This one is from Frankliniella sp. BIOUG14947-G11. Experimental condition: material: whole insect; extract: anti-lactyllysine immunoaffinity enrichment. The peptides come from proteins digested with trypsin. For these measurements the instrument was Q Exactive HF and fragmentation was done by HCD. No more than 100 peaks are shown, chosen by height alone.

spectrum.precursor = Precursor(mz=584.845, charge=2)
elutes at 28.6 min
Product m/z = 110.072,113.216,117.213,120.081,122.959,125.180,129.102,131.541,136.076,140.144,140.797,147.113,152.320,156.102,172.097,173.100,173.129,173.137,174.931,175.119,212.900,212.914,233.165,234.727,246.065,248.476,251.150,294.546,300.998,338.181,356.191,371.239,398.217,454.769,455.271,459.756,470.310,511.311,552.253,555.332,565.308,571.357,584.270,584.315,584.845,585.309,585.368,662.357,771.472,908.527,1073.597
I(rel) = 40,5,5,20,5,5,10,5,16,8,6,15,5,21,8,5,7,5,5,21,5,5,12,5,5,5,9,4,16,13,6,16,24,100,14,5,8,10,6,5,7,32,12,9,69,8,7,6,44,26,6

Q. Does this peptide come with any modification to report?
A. Yes, list lactylation on K4.

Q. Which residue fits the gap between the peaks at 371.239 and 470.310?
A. gap=99.071; residue=valine (V); residue mass=99.068

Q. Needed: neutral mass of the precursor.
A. Multiplying (m/z − 1.00728) by 2 gives a neutral mass of 1167.675 Da.

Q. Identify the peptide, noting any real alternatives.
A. FLHK[Lactyl]TVPVR
Estimated confidence: very likely
Also possible: none close

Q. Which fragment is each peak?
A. [(175.12, "y1"), (371.24, "y3"), (470.31, "y4"), (571.36, "y5"), (771.47, "y6"), (908.53, "y7"), (454.77, "y7^2+"), (511.31, "y8^2+"), (398.22, "b3"), (233.17, "a2"), (584.85, "parent^2+"), (251.15, "internal-LH"), (338.18, "internal-HK[Lactyl]"), (110.07, "imm. H"), (120.08, "imm. F"), (455.27, "y7^2+ isotope")]

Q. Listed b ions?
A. b3.

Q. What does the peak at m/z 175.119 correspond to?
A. mz=175.119; ion=y1; description=the last residue (R), charge 1+